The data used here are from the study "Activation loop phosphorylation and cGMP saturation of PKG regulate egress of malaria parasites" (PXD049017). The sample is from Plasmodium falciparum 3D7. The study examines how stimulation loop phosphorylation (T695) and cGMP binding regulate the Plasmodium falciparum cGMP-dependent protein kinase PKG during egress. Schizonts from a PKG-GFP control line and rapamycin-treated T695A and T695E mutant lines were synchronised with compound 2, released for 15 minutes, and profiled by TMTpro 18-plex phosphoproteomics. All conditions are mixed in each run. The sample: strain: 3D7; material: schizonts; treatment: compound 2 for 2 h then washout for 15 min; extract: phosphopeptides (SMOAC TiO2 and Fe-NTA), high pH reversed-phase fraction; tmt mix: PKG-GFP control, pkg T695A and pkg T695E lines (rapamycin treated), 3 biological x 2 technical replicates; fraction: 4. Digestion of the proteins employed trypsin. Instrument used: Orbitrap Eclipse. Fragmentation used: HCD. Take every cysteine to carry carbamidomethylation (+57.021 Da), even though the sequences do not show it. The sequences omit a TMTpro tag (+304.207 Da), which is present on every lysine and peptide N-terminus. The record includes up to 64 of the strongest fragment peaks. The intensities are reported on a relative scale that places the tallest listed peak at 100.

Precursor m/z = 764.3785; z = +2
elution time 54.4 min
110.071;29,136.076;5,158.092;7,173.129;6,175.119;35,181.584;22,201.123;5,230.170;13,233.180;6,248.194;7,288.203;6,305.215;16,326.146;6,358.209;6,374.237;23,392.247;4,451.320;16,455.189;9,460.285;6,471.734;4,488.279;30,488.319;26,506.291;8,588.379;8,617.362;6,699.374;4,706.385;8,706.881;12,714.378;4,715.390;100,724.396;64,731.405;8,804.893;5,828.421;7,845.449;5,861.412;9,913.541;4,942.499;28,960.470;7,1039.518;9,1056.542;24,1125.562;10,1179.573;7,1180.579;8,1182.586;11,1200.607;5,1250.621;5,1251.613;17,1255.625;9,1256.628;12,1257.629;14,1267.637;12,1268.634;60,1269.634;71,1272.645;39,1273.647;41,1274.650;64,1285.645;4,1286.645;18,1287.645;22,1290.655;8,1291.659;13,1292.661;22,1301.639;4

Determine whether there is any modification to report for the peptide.
Yes, it is modified: phosphorylation on S1.

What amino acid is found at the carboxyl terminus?
Arginine [R].

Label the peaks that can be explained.
175.12 = y1 +R, 288.20 = y2 +L, 488.32 = y4 +IS, 617.36 = y5 +E, 731.41 = y6 +N, 845.45 = y7 +N, 942.50 = y8 +P, 1056.54 = y9 +N, 158.09 = y1-17, 358.21 = y3-17, 714.38 = y6-17, 828.42 = y7-17, 1039.52 = y9-17, 488.28 = b2-98, 699.37 = b4-98, 715.39 = parent-98^2, 326.15 = internal-NPN, 455.19 = internal-PNNE, 305.22 = tag ion

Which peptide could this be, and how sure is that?
S(+79.97)NPNNEISLR
Probability: 99%

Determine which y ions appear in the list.
y1, y2, y4, y5, y6, y7, y8 and y9.

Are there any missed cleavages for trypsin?
It has none.

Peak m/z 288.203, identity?
At m/z 288.203: y2, corresponding to the last 2 residues (LR), charge 1+.